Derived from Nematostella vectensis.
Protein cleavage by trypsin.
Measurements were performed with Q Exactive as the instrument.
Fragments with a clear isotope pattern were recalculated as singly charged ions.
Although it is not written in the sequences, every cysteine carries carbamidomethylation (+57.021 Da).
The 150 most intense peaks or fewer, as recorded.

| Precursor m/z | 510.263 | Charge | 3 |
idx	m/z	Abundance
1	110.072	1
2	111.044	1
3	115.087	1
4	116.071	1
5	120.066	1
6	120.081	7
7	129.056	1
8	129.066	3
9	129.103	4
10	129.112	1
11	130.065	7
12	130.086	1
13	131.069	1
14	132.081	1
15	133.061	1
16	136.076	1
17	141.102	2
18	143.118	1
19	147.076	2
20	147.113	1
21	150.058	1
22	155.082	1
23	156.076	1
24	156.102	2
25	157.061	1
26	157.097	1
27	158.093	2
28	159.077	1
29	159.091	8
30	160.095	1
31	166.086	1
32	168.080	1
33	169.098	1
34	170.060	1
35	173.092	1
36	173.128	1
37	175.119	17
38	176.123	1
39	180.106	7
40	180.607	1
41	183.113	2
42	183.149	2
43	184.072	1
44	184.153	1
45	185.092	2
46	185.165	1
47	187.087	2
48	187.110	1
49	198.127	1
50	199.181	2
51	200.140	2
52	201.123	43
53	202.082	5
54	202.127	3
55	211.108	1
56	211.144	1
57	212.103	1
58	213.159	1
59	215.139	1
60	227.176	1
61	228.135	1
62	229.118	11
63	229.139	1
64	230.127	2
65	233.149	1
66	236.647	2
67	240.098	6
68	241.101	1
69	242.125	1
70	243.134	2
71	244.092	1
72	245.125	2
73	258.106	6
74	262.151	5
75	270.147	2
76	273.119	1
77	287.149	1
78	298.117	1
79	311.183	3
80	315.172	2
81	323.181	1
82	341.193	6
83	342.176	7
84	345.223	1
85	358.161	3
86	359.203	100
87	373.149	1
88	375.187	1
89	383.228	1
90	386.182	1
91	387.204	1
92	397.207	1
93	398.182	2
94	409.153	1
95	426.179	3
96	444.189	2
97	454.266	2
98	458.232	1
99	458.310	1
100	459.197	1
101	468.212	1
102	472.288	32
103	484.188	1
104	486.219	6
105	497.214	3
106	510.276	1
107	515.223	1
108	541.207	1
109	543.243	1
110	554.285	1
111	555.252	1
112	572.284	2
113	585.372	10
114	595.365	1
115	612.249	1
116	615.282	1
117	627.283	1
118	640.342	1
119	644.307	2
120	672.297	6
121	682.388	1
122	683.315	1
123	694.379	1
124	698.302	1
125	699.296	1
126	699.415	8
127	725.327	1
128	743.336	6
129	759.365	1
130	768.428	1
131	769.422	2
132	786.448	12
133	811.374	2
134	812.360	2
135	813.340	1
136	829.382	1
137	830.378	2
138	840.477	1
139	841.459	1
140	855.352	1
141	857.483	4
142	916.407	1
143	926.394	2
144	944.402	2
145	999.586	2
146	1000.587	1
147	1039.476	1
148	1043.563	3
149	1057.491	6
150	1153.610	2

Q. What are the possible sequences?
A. DIEQWASNLLPSR (very high)

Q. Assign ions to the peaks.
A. 157.097 = internal PS-CO | 158.093 = y(1)-NH3 | 159.077 = internal AS | 159.091 = imm. W | 160.095 = imm. W iso1 | 175.119 = y(1) | 176.123 = y(1) iso1 | 180.106 = y(3)(2+) | 180.607 = y(3)(2+) iso1 | 183.149 = internal LP-CO | 184.072 = internal SN-H2O | 184.153 = internal LP-CO iso1 | 185.092 = internal PS | 199.181 = internal LL-CO | 201.123 = a(2) | 202.082 = internal SN | 202.127 = a(2) iso1 | 211.108 = b(2)-H2O | 211.144 = internal LP | 215.139 = internal IE-CO | 227.176 = internal LL | 228.135 = y(4)-NH3(2+) | 229.118 = b(2) | 236.647 = y(4)(2+) | 240.098 = internal EQ-H2O | 241.101 = internal EQ-H2O iso1 | 243.134 = internal IE | 245.125 = y(2)-NH3 | 258.106 = internal EQ | 262.151 = y(2) | 273.119 = internal ASN | 341.193 = y(3)-H2O | 342.176 = y(3)-NH3 | 358.161 = b(3) | 359.203 = y(3) | 386.182 = internal QWA | 426.179 = internal EQW-H2O | 444.189 = internal EQW | 459.197 = internal WASN | 468.212 = b(4)-H2O | 472.288 = y(4) | 486.219 = b(4) | 515.223 = internal EQWA | 585.372 = y(5) | 644.307 = a(5) | 672.297 = b(5) | 682.388 = y(6)-NH3 | 699.415 = y(6) | 725.327 = b(6)-H2O | 743.336 = b(6) | 769.422 = y(7)-NH3 | 786.448 = y(7) | 812.360 = b(7)-H2O | 813.340 = b(7)-NH3 | 857.483 = y(8) | 926.394 = b(8)-H2O | 944.402 = b(8) | 1039.476 = b(9)-H2O | 1043.563 = y(9) | 1057.491 = b(9) | 1153.610 = y(10)-H2O

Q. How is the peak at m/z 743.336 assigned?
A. m/z 743.336 is b(6): the first 6 residues (DIEQWA), charge 1+.

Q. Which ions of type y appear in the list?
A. y1, y2, y3, y4, y5, y6, y7, y8 and y9.

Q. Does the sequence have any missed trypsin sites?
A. Zero missed sites.